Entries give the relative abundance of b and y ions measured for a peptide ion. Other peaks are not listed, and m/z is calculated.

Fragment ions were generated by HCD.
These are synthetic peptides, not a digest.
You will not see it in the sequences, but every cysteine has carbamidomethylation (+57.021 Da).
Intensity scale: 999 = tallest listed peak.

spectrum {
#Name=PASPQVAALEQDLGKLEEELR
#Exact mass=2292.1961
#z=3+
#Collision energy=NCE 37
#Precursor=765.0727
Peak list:
169.097	999 b2
175.119	252 y1
256.129	548 b3
288.203	419 y2
353.182	128 b4
417.246	117 y3
481.241	123 b5
487.269	108 y8²⁺
546.288	215 y4
665.354	155 y11²⁺
675.331	330 y5
729.875	152 y12²⁺
786.417	146 y13²⁺
788.415	466 y6
821.936	109 y14²⁺
857.455	229 y15²⁺
906.989	190 y16²⁺
916.510	96 y7
973.531	604 y8
1019.544	131 y18²⁺
1086.615	405 y9
1201.642	235 y10
1329.701	169 y11
1571.828	185 y13
1713.902	121 y15
}

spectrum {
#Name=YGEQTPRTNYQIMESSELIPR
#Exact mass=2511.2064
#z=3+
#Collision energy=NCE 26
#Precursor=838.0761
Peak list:
175.119	170 y1
221.092	115 b2
272.172	544 y2
350.135	141 b3
385.256	168 y3
478.193	127 b4
498.340	145 y4
579.241	88 b5
627.382	186 y5
669.807	794 b11²⁺
714.414	273 y6
726.349	277 b12²⁺
791.870	128 b13²⁺
801.446	526 y7
856.391	134 b14²⁺
930.489	646 y8
967.494	550 y16²⁺
1018.018	366 y17²⁺
1047.485	118 b9
1061.530	999 y9
1082.047	290 y18²⁺
1174.614	390 y10
1175.079	160 y20²⁺
1210.549	134 b10
1302.672	157 y11
1338.607	280 b11
1451.691	208 b12
}

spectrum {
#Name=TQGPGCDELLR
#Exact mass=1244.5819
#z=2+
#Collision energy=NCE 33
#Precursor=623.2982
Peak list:
175.119	117 y1
230.114	418 b2
287.135	126 b3
288.203	60 y2
384.188	2 b4
401.287	73 y3
403.197	11 y6²⁺
431.708	4 y7²⁺
441.209	3 b5
480.234	348 y8²⁺
508.745	240 y9²⁺
530.330	137 y4
572.774	13 y10²⁺
645.357	148 y5
805.387	100 y6
862.409	223 y7
959.461	335 y8
1016.483	999 y9
1144.542	4 y10
}

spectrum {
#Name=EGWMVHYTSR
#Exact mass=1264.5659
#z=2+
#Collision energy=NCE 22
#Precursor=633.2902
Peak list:
175.119	216 y1
332.164	104 y5²⁺
363.199	137 y3
373.151	320 b3
447.219	162 y7²⁺
504.191	181 b4
526.262	339 y4
540.258	352 y8²⁺
568.769	365 y9²⁺
603.260	189 b5
663.321	999 y5
740.318	100 b6
762.389	470 y6
893.430	298 y7
1004.429	77 b8
}

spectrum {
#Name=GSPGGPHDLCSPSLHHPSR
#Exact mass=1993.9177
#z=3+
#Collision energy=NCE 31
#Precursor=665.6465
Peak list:
145.061	118 b2
175.119	212 y1
248.635	165 y4²⁺
262.151	35 y2
299.135	33 b4
317.164	370 y5²⁺
356.156	44 b5
359.204	999 y3
373.706	49 y6²⁺
465.749	284 y8²⁺
496.263	810 y4
509.265	156 y9²⁺
589.280	38 y10²⁺
633.322	500 y5
645.822	121 y11²⁺
703.336	195 y12²⁺
705.295	51 b8
746.406	121 y6
750.338	154 b15²⁺
771.865	46 y13²⁺
818.868	120 b16²⁺
820.392	277 y14²⁺
833.438	109 y7
848.902	120 y15²⁺
877.413	376 y16²⁺
925.939	321 y17²⁺
930.490	313 y8
1017.522	154 y9
1065.442	53 b11
1362.611	55 b14
}

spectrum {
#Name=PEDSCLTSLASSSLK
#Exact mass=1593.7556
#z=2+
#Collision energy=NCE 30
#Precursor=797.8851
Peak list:
147.113	324 y1
227.103	684 b2
260.197	164 y2
342.130	570 b3
347.229	157 y3
429.162	247 b4
434.261	153 y4
521.293	427 y5
589.192	166 b5
592.330	435 y6
702.276	183 b6
705.414	142 y7
792.446	461 y8
893.494	999 y9
1006.578	423 y10
1166.609	244 y11
1253.641	309 y12
1368.667	683 y13
1497.710	178 y14
}

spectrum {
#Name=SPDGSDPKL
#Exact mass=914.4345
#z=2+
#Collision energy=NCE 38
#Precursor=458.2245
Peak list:
132.102	64 y1
185.092	350 b2
260.197	500 y2
300.119	220 b3
357.140	146 b4
357.250	999 y3
414.709	19 y8²⁺
444.173	40 b5
472.277	21 y4
559.199	166 b6
616.330	218 y6
784.347	15 b8
828.410	13 y8
}

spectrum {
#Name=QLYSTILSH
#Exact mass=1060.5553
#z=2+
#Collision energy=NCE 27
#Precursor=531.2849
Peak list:
156.077	663 y1
242.150	312 b2
243.109	551 y2
285.666	8 y5²⁺
329.182	17 y6²⁺
356.193	424 y3
405.213	95 b3
410.714	129 y7²⁺
469.277	322 y4
492.245	13 b4
570.325	492 y5
657.357	943 y6
706.377	10 b6
820.420	999 y7
906.493	29 b8
933.504	71 y8
}

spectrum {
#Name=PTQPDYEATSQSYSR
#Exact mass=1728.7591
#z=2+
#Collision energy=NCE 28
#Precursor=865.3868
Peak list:
175.119	29 y1
199.108	55 b2
262.151	35 y2
327.166	327 b3
425.214	27 y3
512.246	49 y4
539.246	63 b5
640.305	26 y5
702.307	245 y12²⁺
702.309	245 b6
727.337	92 y6
766.337	127 y13²⁺
828.385	120 y7
831.352	32 b7
899.422	176 y8
902.389	26 b8
1028.464	140 y9
1191.528	139 y10
1306.555	45 y11
1403.607	999 y12
1531.666	31 y13
1632.714	21 y14
}

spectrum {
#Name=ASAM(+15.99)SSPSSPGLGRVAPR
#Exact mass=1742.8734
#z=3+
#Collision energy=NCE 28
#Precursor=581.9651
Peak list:
159.076	22 b2
175.119	2 y1
230.114	27 b3
272.172	4 y2
328.204	1 y6²⁺
343.209	1 y3
377.149	60 b4
442.277	2 y4
461.783	46 y9²⁺
464.181	14 b5
505.299	20 y10²⁺
548.815	37 y11²⁺
551.213	12 b6
597.341	999 y12²⁺
640.857	358 y13²⁺
684.373	722 y14²⁺
757.891	132 y15²⁺
793.409	49 y16²⁺
836.925	6 y17²⁺
}

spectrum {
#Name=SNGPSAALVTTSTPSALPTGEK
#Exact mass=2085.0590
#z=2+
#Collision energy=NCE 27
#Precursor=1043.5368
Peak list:
531.277	818 y5
698.347	157 b8
797.415	228 b9
898.463	153 b10
899.483	593 y9
1000.531	225 y10
1087.563	189 y11
1188.611	353 y12
1289.658	999 y13
1388.727	599 y14
1501.811	252 y15
1572.848	259 y16
}

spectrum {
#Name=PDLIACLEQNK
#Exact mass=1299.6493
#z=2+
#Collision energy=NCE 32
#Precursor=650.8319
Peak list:
147.113	59 y1
213.087	894 b2
261.156	117 y2
326.171	999 b3
389.214	101 y3
439.255	117 b4
510.292	47 b5
518.257	132 y4
631.341	124 y5
670.323	31 b6
783.407	12 b7
791.372	351 y6
862.409	977 y7
912.450	28 b8
975.493	361 y8
1088.577	252 y9
1203.604	235 y10
}

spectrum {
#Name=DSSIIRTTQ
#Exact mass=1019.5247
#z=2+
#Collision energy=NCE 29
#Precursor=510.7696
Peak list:
147.076	191 y1
203.066	150 b2
248.124	53 y2
290.098	84 b3
309.682	13 y5²⁺
349.172	18 y3
366.224	37 y6²⁺
403.182	64 b4
409.740	23 y7²⁺
453.256	9 y8²⁺
505.273	327 y4
516.266	8 b5
618.357	999 y5
672.367	56 b6
731.441	286 y6
773.415	34 b7
818.473	356 y7
874.463	89 b8
905.505	4 y8
}

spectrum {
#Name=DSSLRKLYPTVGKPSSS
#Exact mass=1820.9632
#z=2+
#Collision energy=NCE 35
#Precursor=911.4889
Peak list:
106.050	6 y1
193.082	73 y2
203.066	24 b2
280.114	85 y3
290.098	38 b3
377.167	999 y4
403.182	10 b4
482.267	24 b8²⁺
505.262	120 y5
530.793	21 b9²⁺
559.283	96 b5
562.283	188 y6
581.317	64 b10²⁺
630.851	101 b11²⁺
659.362	57 b12²⁺
661.352	40 y7
687.378	85 b6
710.401	9 y13²⁺
723.409	453 b13²⁺
762.399	6 y8
766.943	7 y14²⁺
771.936	151 b14²⁺
800.462	163 b7
810.459	16 y15²⁺
815.452	48 b15²⁺
853.975	94 y16²⁺
858.968	44 b16²⁺
859.452	155 y9
963.526	367 b8
1022.515	32 y10
1060.579	23 b9
1135.599	10 y11
1161.626	67 b10
1260.695	97 b11
1263.694	9 y12
1317.716	82 b12
1445.811	103 b13
}